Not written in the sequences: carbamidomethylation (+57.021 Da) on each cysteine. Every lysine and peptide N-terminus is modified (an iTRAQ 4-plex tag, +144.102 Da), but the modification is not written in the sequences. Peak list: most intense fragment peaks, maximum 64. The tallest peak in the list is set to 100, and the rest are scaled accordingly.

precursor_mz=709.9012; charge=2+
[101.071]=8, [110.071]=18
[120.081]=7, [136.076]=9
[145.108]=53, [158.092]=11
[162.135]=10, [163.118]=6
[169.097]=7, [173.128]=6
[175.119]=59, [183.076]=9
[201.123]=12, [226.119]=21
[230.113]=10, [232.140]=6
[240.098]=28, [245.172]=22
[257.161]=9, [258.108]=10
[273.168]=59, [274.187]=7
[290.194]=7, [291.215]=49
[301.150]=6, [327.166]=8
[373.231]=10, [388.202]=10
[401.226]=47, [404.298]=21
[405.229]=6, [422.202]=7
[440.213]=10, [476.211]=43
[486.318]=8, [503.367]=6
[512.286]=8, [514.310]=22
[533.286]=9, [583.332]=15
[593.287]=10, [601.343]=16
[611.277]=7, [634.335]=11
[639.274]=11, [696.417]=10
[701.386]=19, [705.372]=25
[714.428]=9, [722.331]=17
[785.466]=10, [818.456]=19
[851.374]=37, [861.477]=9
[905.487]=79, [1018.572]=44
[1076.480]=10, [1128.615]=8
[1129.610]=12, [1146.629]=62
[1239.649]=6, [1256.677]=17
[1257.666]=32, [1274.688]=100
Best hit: QQISLATQMVR
Chance of being right: 0.99
Modifications: only the fixed ones
Calculated mass: 1417.7833 Da
Mass error: +3.2 ppm
Share of listed intensity explained: 57%
Backbone bonds with an ion: 10 of 10
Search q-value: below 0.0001
Neutral mass: 1417.788 Da
Peak assignments:
[101.071]=8 immonium Q, [110.071]=18 n/a
[120.081]=7 n/a, [136.076]=9 n/a
[145.108]=53 tag ion, [158.092]=11 y1-NH3
[162.135]=10 n/a, [163.118]=6 n/a
[169.097]=7 n/a, [173.128]=6 int. IS-CO
[175.119]=59 y1, [183.076]=9 n/a
[201.123]=12 int. IS, [226.119]=21 n/a
[230.113]=10 int. TQ, [232.140]=6 n/a
[240.098]=28 n/a, [245.172]=22 a1
[257.161]=9 y2-NH3, [258.108]=10 n/a
[273.168]=59 b1, [274.187]=7 y2
[290.194]=7 n/a, [291.215]=49 n/a
[301.150]=6 int. ATQ, [327.166]=8 n/a
[373.231]=10 a2, [388.202]=10 y3-NH3
[401.226]=47 b2, [404.298]=21 n/a
[405.229]=6 y3, [422.202]=7 n/a
[440.213]=10 n/a, [476.211]=43 n/a
[486.318]=8 a3, [503.367]=6 n/a
[512.286]=8 n/a, [514.310]=22 b3
[533.286]=9 y4, [583.332]=15 b4-H2O
[593.287]=10 n/a, [601.343]=16 b4
[611.277]=7 n/a, [634.335]=11 y5
[639.274]=11 n/a, [696.417]=10 b5-H2O
[701.386]=19 parent-NH3(2+), [705.372]=25 y6
[714.428]=9 b5, [722.331]=17 n/a
[785.466]=10 b6, [818.456]=19 y7
[851.374]=37 n/a, [861.477]=9 n/a
[905.487]=79 y8, [1018.572]=44 y9
[1076.480]=10 n/a, [1128.615]=8 y10-H2O
[1129.610]=12 y10-NH3, [1146.629]=62 y10
[1239.649]=6 n/a, [1256.677]=17 n/a
[1257.666]=32 n/a, [1274.688]=100 n/a

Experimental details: The sample was sourced from Mus musculus. Cmtm4 knockout mice made by CRISPR-Cas9 show male infertility. Sperm proteins from pooled knockout and wild-type mice were compared by iTRAQ-labelled quantitative proteomics. Recorded for this sample: material: sperm; itraq mix: Cmtm4 knockout and wild type. The protein sample was treated with trypsin for digestion. Instrument = Q Exactive.